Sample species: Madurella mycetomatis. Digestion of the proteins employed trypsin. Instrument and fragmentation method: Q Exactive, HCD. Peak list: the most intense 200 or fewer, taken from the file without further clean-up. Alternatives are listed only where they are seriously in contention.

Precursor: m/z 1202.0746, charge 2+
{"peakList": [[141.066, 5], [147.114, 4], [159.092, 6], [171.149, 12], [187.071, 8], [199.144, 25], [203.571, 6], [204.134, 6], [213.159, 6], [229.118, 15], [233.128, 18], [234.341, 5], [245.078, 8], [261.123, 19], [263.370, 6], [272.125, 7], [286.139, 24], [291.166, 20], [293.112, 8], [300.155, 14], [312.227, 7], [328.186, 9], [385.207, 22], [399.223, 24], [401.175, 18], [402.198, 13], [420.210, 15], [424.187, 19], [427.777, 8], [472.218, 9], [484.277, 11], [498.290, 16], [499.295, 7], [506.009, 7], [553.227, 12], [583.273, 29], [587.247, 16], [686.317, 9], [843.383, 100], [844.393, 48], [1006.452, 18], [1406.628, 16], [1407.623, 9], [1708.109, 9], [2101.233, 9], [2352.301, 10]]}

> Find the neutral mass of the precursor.
First m/z − 1.00728, then × 2: 2402.135 Da.

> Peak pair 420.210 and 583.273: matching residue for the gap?
That is a gap of 163.063, so it matches tyrosine (Y) (residue mass 163.063).

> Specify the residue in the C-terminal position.
The residue is lysine (K).

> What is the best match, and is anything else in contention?
- VVIDAVDWVGVDEYPYYESGK [99%]

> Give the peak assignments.
147.11 y1, 204.13 y2, 291.17 y3, 420.21 y4, 583.27 y5, 843.38 y7, 1006.45 y8, 1406.63 y12, 199.14 b2, 312.23 b3, 498.29 b5, 402.20 y4-H2O, 171.15 a2, 187.07 int. DA, 213.16 int. VI, 229.12 int. ID, 233.13 int. YP-CO, 245.08 int. DE, 261.12 int. YP, 272.13 int. GVD, 286.14 int. DAV, 293.11 int. EY, 300.16 int. IDA, 328.19 int. VID, 399.22 int. VIDA, 424.19 int. YPY, 472.22 int. AVDW, 553.23 int. EYPY, 587.25 int. YPYY, 159.09 imm(W), 499.30 b5 iso1, 844.39 y7 iso1, 1407.62 y12 iso1